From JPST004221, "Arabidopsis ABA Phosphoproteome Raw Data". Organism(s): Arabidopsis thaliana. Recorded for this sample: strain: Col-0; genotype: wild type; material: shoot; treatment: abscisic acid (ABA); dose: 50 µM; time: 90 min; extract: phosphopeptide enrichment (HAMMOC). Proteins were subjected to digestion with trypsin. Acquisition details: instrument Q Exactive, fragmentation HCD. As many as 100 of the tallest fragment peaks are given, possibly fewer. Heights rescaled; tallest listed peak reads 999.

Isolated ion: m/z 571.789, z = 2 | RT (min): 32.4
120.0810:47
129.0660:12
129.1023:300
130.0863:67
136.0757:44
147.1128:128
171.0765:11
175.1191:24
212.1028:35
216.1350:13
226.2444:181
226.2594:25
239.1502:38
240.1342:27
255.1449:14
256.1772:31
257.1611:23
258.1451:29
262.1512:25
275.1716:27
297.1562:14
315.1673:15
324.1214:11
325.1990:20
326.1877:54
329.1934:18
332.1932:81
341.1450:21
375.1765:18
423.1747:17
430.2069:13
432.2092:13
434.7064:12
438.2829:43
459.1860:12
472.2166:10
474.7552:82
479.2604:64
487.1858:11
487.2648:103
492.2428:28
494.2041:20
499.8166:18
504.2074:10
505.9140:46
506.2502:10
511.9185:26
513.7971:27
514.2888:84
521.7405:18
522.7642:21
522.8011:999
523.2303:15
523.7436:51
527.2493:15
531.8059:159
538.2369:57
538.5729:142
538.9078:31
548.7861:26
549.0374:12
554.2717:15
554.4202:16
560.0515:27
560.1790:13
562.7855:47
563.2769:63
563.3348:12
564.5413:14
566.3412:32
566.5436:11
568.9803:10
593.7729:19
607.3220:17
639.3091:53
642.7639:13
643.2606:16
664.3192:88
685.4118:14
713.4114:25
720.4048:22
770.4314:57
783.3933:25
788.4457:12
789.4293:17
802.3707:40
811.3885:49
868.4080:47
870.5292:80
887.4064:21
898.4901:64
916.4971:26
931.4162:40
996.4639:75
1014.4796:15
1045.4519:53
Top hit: VRS(+79.97)IQFGQK
Assignment confidence: 99%
Modified residues: phosphorylation on S3
Formula: C47H80N15O16P
Calculated mass: 1141.5645 Da
Assigned peaks:
147.1128: y(1)
275.1716: y(2)
332.1932: y(3)
479.2604: y(4)
240.1342: y(4)^2+
607.3220: y(5)
720.4048: y(6)
887.4064: y(7)
256.1772: b(2)
423.1747: b(3)
664.3192: b(5)
811.3885: b(6)
868.4080: b(7)
434.7064: b(7)^2+
996.4639: b(8)
129.1023: y(1)-H2O
130.0863: y(1)-NH3
257.1611: y(2)-H2O
258.1451: y(2)-NH3
315.1673: y(3)-NH3
789.4293: y(7)-H3PO4
239.1502: b(2)-NH3
325.1990: b(3)-H3PO4
438.2829: b(4)-H3PO4
566.3412: b(5)-H3PO4
713.4114: b(6)-H3PO4
770.4314: b(7)-H3PO4
898.4901: b(8)-H3PO4
783.3933: a(6)
522.8011: precursor-H3PO4^2+
562.7855: precursor-H2O^2+
563.2769: precursor-NH3^2+
120.0810: F immonium